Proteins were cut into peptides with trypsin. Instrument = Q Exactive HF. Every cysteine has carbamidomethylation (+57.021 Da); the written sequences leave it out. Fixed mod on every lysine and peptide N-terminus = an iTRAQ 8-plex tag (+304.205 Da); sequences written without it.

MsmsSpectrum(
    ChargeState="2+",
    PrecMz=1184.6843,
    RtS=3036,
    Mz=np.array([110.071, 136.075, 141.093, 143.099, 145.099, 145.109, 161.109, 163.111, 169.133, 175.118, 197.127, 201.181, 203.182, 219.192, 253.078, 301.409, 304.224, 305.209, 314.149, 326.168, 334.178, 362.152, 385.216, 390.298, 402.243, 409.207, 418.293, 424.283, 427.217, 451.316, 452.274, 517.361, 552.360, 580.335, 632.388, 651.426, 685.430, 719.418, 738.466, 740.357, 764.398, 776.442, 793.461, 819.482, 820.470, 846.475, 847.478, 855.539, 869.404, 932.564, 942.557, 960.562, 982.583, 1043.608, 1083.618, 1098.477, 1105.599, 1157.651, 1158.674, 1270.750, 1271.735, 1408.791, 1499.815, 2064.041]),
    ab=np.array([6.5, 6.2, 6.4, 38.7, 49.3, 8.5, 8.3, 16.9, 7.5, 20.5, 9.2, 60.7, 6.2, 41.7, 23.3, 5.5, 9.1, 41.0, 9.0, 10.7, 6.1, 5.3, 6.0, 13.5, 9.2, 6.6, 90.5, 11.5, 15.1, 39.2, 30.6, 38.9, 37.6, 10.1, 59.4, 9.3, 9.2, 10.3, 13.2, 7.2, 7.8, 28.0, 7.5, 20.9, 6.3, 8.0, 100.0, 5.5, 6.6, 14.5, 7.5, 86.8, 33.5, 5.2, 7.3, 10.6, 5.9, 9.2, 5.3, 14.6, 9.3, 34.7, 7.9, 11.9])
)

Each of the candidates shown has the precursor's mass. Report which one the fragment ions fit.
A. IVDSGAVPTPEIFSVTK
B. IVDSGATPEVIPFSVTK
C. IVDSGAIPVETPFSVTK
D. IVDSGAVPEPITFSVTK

Choose C, IVDSGAIPVETPFSVTK. b and y ion matches: 11 for A, 11 for B, 14 for C and 11 for D.

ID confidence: almost certain
Peak labels: y1 = 451.316; y2 = 552.360; y3 = 651.426; y4 = 738.466; y6 = 982.583; y7 = 1083.618; y10 = 1408.791; b1 = 418.293; b2 = 517.361; b3 = 632.388; b4 = 719.418; b5 = 776.442; b6 = 847.478; b7 = 960.562; b7-18 = 942.557; a1 = 390.298; a6 = 819.482; a7 = 932.564; internal-PV-28 = 169.133; internal-PV = 197.127; internal-PVE = 326.168; internal-PVET = 427.217; cleaved tag = 305.209
Likely co-fragmented peptide: FQCEGGDINTSGIGLINIR (2+), giving y1 = 175.118; y3 = 402.243; b2 = 580.335; y6 = 685.430; y8 = 855.539; b4 = 869.404; y10 = 1043.608; b7 = 1098.477; y11 = 1157.651; y15 = 1499.815